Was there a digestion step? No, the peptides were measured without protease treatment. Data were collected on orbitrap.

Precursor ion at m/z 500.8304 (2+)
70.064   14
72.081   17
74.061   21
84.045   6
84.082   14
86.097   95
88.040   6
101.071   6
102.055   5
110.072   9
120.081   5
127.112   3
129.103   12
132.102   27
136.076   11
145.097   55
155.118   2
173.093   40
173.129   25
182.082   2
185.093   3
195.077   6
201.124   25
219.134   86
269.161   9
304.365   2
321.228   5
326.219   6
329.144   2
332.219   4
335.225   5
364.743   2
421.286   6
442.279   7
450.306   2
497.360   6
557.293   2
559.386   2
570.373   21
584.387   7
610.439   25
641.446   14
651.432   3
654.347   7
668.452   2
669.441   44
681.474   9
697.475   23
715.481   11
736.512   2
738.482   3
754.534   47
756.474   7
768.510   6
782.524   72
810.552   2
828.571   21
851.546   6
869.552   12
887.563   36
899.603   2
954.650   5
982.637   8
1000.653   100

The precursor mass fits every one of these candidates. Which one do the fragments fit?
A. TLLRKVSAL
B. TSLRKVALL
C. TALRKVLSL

The answer is C, TALRKVLSL.

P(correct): 0.99
Assigned peaks: 72.081 (Imm-V); 74.061 (a1); 84.082 (Imm-K-NH3); 86.097 (Imm-L/I); 132.102 (y1); 145.097 (a2); 173.093 (b2); 201.124 (y2-H2O); 219.134 (y2); 326.219 (b6-H2O 2+); 332.219 (y3); 335.225 (b6 2+); 442.279 (b4); 450.306 (y8 2+); 497.360 (int. LRKV); 559.386 (y5); 570.373 (b5); 641.446 (a6); 651.432 (b6-H2O); 669.441 (b6); 697.475 (y6-H2O); 715.481 (y6); 754.534 (a7); 782.524 (b7); 810.552 (y7-H2O); 828.571 (y7); 851.546 (b8-H2O); 869.552 (b8); 899.603 (y8); 1000.653 (parent)